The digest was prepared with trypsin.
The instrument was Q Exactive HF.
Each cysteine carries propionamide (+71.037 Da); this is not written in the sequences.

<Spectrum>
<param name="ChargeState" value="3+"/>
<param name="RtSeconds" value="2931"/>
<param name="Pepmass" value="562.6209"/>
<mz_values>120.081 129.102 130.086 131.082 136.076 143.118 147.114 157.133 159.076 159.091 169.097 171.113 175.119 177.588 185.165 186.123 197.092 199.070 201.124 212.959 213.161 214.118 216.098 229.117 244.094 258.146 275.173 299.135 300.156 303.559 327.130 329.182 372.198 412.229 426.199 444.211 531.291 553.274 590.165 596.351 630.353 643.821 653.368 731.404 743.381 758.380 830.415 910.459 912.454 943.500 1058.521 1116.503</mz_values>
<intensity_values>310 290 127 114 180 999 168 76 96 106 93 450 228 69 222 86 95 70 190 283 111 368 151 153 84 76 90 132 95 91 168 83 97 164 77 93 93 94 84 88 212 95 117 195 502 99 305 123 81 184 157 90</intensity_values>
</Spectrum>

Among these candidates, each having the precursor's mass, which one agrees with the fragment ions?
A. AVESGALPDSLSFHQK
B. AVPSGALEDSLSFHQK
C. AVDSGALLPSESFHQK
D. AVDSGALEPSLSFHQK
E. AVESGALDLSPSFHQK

Choice E (AVESGALDLSPSFHQK). b and y ion matches: 8 for A, 6 for B, 5 for C, 6 for D and 12 for E.

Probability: 99%
Explained peaks: 120.081 = immonium F; 129.102 = y1-H2O; 130.086 = y1-NH3; 143.118 = a2; 147.114 = y1; 171.113 = b2; 201.124 = internal-LS; 216.098 = internal-SGA; 229.117 = internal-VE; 258.146 = y2-NH3; 275.173 = y2; 300.156 = b3; 329.182 = internal-SGAL; 372.198 = y6²⁺; 412.229 = y3; 426.199 = b5-H2O; 444.211 = b5; 743.381 = y6; 758.380 = y14²⁺; 830.415 = y7; 943.500 = y8; 1058.521 = y9